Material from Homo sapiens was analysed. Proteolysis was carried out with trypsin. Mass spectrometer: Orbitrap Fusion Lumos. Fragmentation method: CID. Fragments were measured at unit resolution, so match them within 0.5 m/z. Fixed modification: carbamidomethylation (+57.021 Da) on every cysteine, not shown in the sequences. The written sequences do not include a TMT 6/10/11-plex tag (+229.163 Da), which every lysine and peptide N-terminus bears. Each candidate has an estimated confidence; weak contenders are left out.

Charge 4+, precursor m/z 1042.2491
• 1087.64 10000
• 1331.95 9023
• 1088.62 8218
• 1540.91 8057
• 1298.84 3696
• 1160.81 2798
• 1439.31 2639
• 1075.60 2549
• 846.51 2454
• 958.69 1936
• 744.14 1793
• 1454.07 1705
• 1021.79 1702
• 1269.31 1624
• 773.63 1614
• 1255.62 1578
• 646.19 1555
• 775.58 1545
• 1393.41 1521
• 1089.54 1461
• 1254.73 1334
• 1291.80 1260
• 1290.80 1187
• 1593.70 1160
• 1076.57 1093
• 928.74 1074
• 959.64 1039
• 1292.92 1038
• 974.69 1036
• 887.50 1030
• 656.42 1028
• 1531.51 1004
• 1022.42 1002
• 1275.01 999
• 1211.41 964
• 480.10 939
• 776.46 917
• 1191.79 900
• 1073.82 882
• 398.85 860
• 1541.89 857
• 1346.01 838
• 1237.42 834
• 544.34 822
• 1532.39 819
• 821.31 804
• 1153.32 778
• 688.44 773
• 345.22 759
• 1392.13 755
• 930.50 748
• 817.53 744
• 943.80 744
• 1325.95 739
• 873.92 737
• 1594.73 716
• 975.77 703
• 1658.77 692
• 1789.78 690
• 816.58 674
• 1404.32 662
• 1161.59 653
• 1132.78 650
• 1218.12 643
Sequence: VVEVCAAEPCNSLSTGLQCEMDPVSQTQASETLAVR
Est. probability: 90%
Chemical formula: C168[13C]4H286N47[15N]O63S4
Calculated mass: 4164.9639 Da
Source protein: Deubiquitinase MYSM1 (MYSM1, Q5VVJ2)
Order taken from the database: V1-V4, P9-S12, G16-C19, E20-D22, P23-V24, S25-T27, E31-L33, A34-R36
Annotation:
• 1087.64 10000 [b8]
• 1331.95 9023 [b22-18(2+)]
• 1088.62 8218 [b8 M+1]
• 1540.91 8057 [unknown]
• 1298.84 3696 [unknown]
• 1160.81 2798 [y21(2+)]
• 1439.31 2639 [unknown]
• 1075.60 2549 [y10 or y19(2+)]
• 846.51 2454 [y8]
• 958.69 1936 [b7]
• 744.14 1793 [y14(2+)]
• 1454.07 1705 [unknown]
• 1021.79 1702 [unknown]
• 1269.31 1624 [unknown]
• 773.63 1614 [b12(2+)]
• 1255.62 1578 [unknown]
• 646.19 1555 [y12(2+)]
• 775.58 1545 [y7]
• 1393.41 1521 [unknown]
• 1089.54 1461 [unknown]
• 1254.73 1334 [y23(2+)]
• 1291.80 1260 [unknown]
• 1290.80 1187 [y12]
• 1593.70 1160 [unknown]
• 1076.57 1093 [unknown]
• 928.74 1074 [unknown]
• 959.64 1039 [b7 M+1]
• 1292.92 1038 [unknown]
• 974.69 1036 [y9]
• 887.50 1030 [b6]
• 656.42 1028 [b4]
• 1531.51 1004 [y28-18(2+)]
• 1022.42 1002 [unknown]
• 1275.01 999 [unknown]
• 1211.41 964 [y22(2+)]
• 480.10 939 [b7(2+)]
• 776.46 917 [y7 M+1]
• 1191.79 900 [unknown]
• 1073.82 882 [unknown]
• 398.85 860 [unknown]
• 1541.89 857 [unknown]
• 1346.01 838 [unknown]
• 1237.42 834 [unknown]
• 544.34 822 [unknown]
• 1532.39 819 [unknown]
• 821.31 804 [unknown]
• 1153.32 778 [b19(2+)]
• 688.44 773 [y6]
• 345.22 759 [y3]
• 1392.13 755 [unknown]
• 930.50 748 [a7]
• 817.53 744 [unknown]
• 943.80 744 [unknown]
• 1325.95 739 [unknown]
• 873.92 737 [unknown]
• 1594.73 716 [unknown]
• 975.77 703 [y9 M+1]
• 1658.77 692 [b13]
• 1789.78 690 [unknown]
• 816.58 674 [b5]
• 1404.32 662 [unknown]
• 1161.59 653 [unknown]
• 1132.78 650 [unknown]
• 1218.12 643 [unknown]